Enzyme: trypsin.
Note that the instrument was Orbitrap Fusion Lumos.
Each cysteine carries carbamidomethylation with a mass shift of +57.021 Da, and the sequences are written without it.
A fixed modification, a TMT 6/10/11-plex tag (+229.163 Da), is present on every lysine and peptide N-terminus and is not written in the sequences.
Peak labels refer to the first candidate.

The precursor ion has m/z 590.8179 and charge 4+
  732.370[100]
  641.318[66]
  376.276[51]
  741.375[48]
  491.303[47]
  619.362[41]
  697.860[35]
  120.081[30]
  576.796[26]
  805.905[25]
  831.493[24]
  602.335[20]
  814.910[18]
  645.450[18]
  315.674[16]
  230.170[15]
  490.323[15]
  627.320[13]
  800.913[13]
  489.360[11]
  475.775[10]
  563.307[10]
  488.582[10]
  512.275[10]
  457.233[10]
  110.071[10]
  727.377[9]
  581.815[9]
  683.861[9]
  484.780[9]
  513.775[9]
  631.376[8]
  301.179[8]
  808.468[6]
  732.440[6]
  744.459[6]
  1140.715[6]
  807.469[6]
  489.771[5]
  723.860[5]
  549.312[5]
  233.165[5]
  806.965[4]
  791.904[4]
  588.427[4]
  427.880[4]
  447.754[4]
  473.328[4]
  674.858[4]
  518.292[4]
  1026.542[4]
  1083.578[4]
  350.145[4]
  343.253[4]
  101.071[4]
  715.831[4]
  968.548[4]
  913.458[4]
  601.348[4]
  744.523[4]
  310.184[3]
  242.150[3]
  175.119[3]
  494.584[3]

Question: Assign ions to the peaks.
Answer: 376.276: y(1), 491.303: y(2), 619.362: y(3), 310.184: y(3) 2+, 732.440: y(4), 343.253: b(1), 447.754: b(5) 2+, 512.275: b(6) 2+, 576.796: b(7) 2+, 641.318: b(8) 2+, 427.880: b(8) 3+, 697.860: b(9) 2+, 741.375: b(10) 2+, 494.584: b(10) 3+, 814.910: b(11) 2+, 601.348: y(3)-H2O, 602.335: y(3)-NH3, 301.179: y(3)-H2O 2+, 732.370: b(10)-H2O 2+, 805.905: b(11)-H2O 2+, 242.150: internal-LQ, 101.071: imm Q, 110.071: imm H, 120.081: imm F, 230.170: whole tag

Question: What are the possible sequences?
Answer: LREEHEEELSFLQDK
Reliability: near certain, 99%

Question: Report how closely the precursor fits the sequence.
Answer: That is an error of 0.0 ppm, since the calculated m/z is 590.8179.

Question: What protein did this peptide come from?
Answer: Periplakin (PPL, A0ABI7WEE3), residues 1096 to 1110.